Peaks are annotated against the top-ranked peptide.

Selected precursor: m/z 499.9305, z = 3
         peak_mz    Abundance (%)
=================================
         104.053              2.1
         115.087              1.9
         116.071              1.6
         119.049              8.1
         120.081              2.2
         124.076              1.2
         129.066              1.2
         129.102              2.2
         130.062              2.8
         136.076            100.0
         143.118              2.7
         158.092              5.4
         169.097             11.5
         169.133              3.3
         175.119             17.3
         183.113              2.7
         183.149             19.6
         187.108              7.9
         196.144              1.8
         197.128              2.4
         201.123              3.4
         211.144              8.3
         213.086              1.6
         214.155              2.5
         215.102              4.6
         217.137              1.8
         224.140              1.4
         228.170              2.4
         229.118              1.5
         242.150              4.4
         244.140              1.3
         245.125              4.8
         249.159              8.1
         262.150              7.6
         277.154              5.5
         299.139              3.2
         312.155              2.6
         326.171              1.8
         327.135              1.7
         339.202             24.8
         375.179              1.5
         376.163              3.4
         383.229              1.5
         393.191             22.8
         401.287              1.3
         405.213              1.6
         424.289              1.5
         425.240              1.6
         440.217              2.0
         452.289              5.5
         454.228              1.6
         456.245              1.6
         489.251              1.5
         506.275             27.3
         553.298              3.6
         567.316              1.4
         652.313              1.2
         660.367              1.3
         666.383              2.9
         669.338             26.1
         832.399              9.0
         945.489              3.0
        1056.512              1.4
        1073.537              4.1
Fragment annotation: 136.076: immonium Y, 506.275: y4, 669.338: y5, 339.202: internal PIQ, 393.191: y3, 183.149: internal PI-28, 175.119: y1, 832.399: y6, 211.144: internal PI, 249.159: internal LY-28, 187.108: a2, 262.150: y2, 452.289: internal PIQL, 277.154: internal LY, 158.092: y1-17, 245.125: y2-17, 215.102: b2, 242.150: internal IQ, 1073.537: y8, 553.298: b5, 376.163: y3-17, 299.139: internal YY-28, 945.489: y7, 666.383: b6, 312.155: b3, 214.155: internal IQ-28, 104.053: immonium M, 440.217: internal LYY, 326.171: y5-18(2+), 327.135: internal YY, 454.228: internal DPIQ, 405.213: internal QLY, 425.240: b4, 213.086: internal DP, 375.179: y3-18, 489.251: y4-17, 1056.512: y8-17, 244.140: y2-18, 652.313: y5-17
Best candidate: VDPIQLYYLMSR, firm
PTMs: none
Formula: C69H108N16O19S
Monoisotopic mass: 1496.7697 Da
Precursor error: -0.0 ppm
Explained intensity: 85%
Cleavages seen: 10 of 11
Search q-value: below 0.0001
Observed mass: 1496.770 Da

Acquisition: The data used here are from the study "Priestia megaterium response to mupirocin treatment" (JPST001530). This one is from Priestia megaterium NBRC 15308 = ATCC 14581. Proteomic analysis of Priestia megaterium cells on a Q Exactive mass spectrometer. Conditions of this sample: strain: NBRC 15308 (ATCC 14581). Cleavage enzyme: trypsin. Spectra from Q Exactive.